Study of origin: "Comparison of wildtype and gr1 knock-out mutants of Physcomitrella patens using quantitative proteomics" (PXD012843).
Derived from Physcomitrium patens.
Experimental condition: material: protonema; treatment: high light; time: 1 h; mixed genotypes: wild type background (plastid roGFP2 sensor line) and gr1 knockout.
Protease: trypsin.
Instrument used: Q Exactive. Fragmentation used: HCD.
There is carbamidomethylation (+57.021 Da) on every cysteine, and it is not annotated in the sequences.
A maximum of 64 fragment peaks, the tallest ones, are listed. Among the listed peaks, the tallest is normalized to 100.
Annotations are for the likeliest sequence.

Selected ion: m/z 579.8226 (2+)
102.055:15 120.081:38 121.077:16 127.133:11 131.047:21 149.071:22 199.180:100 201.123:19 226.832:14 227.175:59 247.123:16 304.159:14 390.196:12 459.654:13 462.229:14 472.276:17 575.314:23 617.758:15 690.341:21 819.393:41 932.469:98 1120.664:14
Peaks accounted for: 462.229 is y4, 575.314 is y5, 690.341 is y6, 819.393 is y7, 932.469 is y8, 227.175 is b2, 199.180 is a2, 102.055 is Imm-E
Suggested sequence: LIIEDLESAR, probability 0.99
Mods: none
Formula: C50H87N13O18
Precursor mass error: +1.2 ppm
Bonds covered: 5 of 9
Protein: Photolyase/cryptochrome alpha/beta domain-containing protein (LOC112280026, A0A2K1KTM8)
Protein's organism: Physcomitrium patens
Residues whose order the peaks leave open: E7-R10